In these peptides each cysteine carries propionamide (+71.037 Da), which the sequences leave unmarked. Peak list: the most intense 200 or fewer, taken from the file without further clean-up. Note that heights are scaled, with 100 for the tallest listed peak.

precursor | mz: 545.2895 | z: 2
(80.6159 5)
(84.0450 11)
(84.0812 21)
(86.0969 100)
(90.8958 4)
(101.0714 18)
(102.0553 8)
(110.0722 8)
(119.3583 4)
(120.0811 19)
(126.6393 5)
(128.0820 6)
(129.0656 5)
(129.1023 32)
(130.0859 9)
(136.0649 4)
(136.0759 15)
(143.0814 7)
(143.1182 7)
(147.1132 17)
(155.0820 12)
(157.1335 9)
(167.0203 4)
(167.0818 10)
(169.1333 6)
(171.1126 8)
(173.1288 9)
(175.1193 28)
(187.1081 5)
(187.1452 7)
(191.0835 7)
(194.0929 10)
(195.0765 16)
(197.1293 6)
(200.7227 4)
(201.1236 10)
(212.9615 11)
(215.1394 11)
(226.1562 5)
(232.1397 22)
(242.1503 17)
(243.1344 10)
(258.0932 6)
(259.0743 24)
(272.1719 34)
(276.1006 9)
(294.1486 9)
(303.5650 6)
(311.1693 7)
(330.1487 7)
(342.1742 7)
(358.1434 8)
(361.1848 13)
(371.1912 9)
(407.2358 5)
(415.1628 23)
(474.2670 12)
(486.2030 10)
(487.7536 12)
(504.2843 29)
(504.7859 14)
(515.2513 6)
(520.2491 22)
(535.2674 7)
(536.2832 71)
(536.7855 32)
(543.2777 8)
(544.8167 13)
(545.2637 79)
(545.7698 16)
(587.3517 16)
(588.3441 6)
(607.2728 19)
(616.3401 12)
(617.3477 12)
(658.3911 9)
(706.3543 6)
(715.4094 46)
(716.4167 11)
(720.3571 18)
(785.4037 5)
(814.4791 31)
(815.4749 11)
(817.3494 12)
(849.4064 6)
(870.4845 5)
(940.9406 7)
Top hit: QM[Oxidation]VGALLEGR 99%
Modifications: oxidation on M2
Molecular formula: C45H80N14O15S
Backbone bonds with an ion: 8 of 9
Source protein: ER membrane protein complex subunit 9 (EMC9, E1BF12)
Species: Bos taurus
Precursor neutral mass: 1088.564 Da
Residues the ladder does not order: Q1-M2
Labelled peaks:
84.0450 Imm-E-H2O
86.0969 Imm-L/I
101.0714 a1
102.0553 Imm-E
175.1193 y1
215.1394 internal-LE-CO
232.1397 y2
243.1344 internal-LE
258.0932 b2-H2O
259.0743 b2-NH3
276.1006 b2
311.1693 b3-CH4SO
358.1434 b3-NH3
361.1848 y3
415.1628 b4-NH3
474.2670 y4
486.2030 b5-NH3
536.2832 parent-H2O 2+
536.7855 parent-H2O 2+ M+1
587.3517 y5
658.3911 y6
715.4094 y7
716.4167 y7 M+1
814.4791 y8
Probably co-isolated: AGLELSPEM[Oxidation]K, charge 2, m/z 545.78; its peaks: b2 129.0656, y1 147.1132, b3 242.1503, y2 294.1486, b4 371.1912, y5 607.2728, y6 720.3571, y7 849.4064

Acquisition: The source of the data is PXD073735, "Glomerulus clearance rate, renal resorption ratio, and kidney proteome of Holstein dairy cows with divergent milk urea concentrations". Sampled organism(s): Bos taurus. Recorded for this sample: strain: German Holstein; material: kidney cortex and medulla; medium: total mixed ration, 15% crude protein. Protease: trypsin. Instrument for these spectra: Q Exactive HF.